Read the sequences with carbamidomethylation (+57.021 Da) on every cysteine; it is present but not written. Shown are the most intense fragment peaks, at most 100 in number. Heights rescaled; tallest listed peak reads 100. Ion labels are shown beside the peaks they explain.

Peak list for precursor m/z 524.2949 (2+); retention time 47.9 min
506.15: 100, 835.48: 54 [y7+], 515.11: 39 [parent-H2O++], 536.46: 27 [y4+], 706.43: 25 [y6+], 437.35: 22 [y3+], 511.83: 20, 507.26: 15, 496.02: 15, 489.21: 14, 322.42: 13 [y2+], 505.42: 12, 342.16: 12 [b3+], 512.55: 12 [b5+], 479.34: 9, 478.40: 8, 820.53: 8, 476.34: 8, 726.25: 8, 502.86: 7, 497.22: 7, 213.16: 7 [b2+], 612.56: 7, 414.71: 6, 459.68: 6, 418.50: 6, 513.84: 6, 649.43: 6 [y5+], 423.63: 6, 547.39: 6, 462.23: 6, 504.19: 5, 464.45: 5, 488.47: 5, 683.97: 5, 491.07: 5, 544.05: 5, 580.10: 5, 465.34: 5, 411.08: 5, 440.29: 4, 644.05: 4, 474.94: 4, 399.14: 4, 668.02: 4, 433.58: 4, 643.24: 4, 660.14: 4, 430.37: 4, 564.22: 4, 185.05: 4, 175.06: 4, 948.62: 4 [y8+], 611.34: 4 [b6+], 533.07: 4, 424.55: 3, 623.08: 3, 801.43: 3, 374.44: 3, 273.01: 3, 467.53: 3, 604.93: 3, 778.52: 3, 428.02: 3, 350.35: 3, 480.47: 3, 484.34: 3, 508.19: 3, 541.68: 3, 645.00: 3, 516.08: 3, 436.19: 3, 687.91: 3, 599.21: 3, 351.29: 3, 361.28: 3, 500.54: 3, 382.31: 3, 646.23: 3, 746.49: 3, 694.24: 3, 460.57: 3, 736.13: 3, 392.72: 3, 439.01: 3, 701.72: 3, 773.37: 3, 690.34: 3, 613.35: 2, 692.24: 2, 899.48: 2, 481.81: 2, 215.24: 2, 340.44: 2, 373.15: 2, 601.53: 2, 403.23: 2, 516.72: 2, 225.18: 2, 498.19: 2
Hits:
1) VLEGLVDFR | 99%
Elemental formula: C48H78N12O14
Calculated mass: 1046.5760 Da
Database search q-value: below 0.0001
Observed mass: 1046.575 Da

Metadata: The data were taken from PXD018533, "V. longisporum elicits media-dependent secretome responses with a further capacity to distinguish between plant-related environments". Source organism: Verticillium longisporum. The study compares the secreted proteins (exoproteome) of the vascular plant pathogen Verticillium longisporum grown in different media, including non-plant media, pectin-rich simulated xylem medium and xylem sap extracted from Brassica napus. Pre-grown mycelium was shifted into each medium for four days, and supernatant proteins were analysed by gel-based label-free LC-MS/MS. Experimental condition: strain: Vl43; material: culture supernatant (exoproteome); medium: simulated xylem medium; time: 4 days in test medium after 4 days pre-culture. The protein sample was treated with trypsin for digestion. The peptide ions were fragmented by CID; the mass spectrometer was LTQ Orbitrap Velos. Fragments were measured at unit resolution, so match them within 0.5 m/z.